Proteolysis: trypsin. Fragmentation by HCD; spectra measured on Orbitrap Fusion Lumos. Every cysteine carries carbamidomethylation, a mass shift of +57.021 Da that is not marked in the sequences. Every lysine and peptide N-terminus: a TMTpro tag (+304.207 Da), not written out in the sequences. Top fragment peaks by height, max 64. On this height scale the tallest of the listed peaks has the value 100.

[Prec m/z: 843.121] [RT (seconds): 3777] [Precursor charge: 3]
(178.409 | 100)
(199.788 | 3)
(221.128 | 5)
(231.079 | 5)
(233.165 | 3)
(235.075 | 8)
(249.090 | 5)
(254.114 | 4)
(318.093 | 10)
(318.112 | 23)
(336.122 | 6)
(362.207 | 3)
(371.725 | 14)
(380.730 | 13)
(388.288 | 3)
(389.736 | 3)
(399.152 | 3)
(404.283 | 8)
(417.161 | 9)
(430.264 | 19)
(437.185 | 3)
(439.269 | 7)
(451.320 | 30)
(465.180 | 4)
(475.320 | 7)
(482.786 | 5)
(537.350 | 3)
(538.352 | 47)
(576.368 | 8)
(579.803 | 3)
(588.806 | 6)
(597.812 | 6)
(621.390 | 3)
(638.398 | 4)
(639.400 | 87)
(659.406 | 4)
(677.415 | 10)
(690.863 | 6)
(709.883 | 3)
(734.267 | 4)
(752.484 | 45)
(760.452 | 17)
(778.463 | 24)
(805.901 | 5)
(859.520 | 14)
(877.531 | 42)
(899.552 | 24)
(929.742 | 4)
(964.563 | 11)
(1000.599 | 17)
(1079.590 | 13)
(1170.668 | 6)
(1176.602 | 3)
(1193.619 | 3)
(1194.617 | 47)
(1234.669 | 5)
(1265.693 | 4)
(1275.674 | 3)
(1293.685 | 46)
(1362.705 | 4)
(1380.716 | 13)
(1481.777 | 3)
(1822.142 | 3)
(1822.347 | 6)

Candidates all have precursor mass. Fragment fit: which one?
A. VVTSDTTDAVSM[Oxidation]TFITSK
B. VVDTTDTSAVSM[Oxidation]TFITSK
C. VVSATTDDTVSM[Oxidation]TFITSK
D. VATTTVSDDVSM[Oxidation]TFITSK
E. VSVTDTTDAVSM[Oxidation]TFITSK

D

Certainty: 0.99
Fragment assignments:
- 231.08: int(M[Oxidation]T-H2O)
- 235.08: int(SM[Oxidation])
- 249.09: int(M[Oxidation]T)
- 318.09: int(SDD)
- 318.11: int(SM[Oxidation]T-H2O)
- 336.12: int(SM[Oxidation]T)
- 362.21: int(TFI)
- 404.28: b1
- 417.16: int(VSDD)
- 451.32: y1
- 475.32: b2
- 538.35: y2
- 576.37: b3
- 621.39: y3-H2O
- 639.40: y3
- 659.41: b4-H2O
- 677.42: b4
- 752.48: y4
- 760.45: b5-H2O
- 778.46: b5
- 859.52: b6-H2O
- 877.53: b6
- 899.55: y5
- 964.56: b7
- 1000.60: y6
- 1079.59: b8
- 1170.67: y8-CH4SO
- 1176.60: b9-H2O
- 1194.62: b9
- 1234.67: y8
- 1265.69: a10
- 1275.67: b10-H2O
- 1293.69: b10
- 1362.71: b11-H2O
- 1380.72: b11